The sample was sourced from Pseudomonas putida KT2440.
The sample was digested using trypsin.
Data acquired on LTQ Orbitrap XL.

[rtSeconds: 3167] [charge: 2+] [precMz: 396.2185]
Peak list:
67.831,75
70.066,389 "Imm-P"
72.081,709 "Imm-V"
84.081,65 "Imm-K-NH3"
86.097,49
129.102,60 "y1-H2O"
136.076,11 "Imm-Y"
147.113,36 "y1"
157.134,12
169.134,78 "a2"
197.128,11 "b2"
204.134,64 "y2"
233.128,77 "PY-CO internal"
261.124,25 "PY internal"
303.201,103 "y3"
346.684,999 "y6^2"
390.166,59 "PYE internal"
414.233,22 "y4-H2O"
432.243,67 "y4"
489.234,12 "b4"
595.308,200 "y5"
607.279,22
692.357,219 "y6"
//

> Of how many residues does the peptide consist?
Residue count: 7.

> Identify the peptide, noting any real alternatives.
1. VPYEVGK - 99%

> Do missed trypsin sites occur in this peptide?
None.

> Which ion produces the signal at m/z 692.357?
What appears at m/z 692.357 is y6, namely the last 6 residues (PYEVGK), charge 1+.